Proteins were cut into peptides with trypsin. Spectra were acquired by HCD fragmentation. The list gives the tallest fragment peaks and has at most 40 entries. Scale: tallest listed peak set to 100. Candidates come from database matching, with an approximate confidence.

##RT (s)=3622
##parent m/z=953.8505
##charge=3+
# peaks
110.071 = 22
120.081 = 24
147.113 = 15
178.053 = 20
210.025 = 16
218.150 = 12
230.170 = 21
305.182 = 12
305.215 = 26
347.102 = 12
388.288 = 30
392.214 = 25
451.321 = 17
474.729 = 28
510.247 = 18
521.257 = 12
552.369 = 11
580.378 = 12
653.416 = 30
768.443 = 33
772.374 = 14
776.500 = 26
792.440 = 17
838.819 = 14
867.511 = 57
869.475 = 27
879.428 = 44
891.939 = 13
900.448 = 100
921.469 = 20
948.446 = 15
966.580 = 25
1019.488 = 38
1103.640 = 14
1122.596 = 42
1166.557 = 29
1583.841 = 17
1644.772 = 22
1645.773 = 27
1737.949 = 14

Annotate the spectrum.
451.32 is y1; 552.37 is y2; 653.42 is y3; 768.44 is y4; 867.51 is y5; 966.58 is y6; 1103.64 is y7; 792.44 is y12++; 1737.95 is y14; 869.48 is y14++; 347.10 is b3; 1122.60 is b7; 776.50 is int PVFK[TMTpro]; 110.07 is Imm-H; 120.08 is Imm-F; 305.22 is whole tag

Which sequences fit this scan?
- AC[Carbamidomethyl]DPVFK[TMTpro]PGPPTNAHVVDTTK[TMTpro] [0.99]

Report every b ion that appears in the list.
b3 and b7.

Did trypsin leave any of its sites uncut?
No, none.

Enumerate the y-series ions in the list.
y1, y2, y3, y4, y5, y6, y7, y12 and y14.